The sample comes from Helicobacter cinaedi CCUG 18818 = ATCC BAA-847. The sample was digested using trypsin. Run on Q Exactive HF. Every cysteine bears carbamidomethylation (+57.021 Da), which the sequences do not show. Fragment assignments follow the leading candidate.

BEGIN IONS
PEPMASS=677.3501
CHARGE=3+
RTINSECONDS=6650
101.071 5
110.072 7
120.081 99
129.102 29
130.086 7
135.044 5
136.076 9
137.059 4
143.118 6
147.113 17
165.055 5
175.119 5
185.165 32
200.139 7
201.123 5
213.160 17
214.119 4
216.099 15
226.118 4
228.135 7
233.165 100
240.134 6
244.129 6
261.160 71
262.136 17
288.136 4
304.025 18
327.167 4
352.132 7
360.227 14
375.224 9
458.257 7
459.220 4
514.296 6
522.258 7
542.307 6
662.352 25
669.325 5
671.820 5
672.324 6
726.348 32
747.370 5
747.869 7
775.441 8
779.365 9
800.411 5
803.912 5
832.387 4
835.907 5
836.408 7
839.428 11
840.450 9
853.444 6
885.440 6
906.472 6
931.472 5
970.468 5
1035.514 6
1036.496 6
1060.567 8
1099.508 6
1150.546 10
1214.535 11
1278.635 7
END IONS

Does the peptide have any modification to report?
Yes: oxidation on M14.

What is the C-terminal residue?
That is lysine (K).

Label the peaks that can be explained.
101.07 (immonium Q), 120.08 (immonium F), 129.10 (y1-H2O), 130.09 (y1-NH3), 147.11 (y1), 185.17 (int(LV-CO)), 201.12 (int(IS)), 213.16 (int(LV)), 216.10 (int(SQ)), 233.17 (a2), 244.13 (y2-H2O), 261.16 (b2), 262.14 (y2), 352.13 (int(GFM(+15.99))), 360.23 (b3), 375.22 (y3), 458.26 (y4-CH4SO), 459.22 (int(SQKD)), 522.26 (y4), 662.35 (y6-CH4SO), 669.33 (y5), 671.82 (y11++), 672.32 (y11++ isotope), 726.35 (y6), 747.37 (y13-CH4SO++), 747.87 (y13-CH4SO++ isotope), 779.37 (y13++), 803.91 (y14-CH4SO++), 835.91 (y14++), 836.41 (y14++ isotope), 839.43 (y7), 853.44 (y15-CH4SO++), 885.44 (y15++), 906.47 (y8-CH4SO), 970.47 (y8), 1035.51 (y9-CH4SO), 1060.57 (b9), 1099.51 (y9), 1150.55 (y10-CH4SO), 1214.54 (y10), 1278.64 (y11-CH4SO)

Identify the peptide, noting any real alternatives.
FLVISQKDEMIGFM(+15.99)IDK
Confidence in the match: secure, 99%

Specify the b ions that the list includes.
b2, b3 and b9.

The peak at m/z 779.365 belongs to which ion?
The m/z 779.365 peak is y13++, meaning the last 13 residues (SQKDEMIGFMIDK), charge 2+.

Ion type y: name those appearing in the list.
y1, y2, y3, y4, y5, y6, y7, y8, y9, y10, y11, y13, y14 and y15.

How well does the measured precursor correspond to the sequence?
From the calculated m/z, 677.3494, an error of +1.0 ppm follows.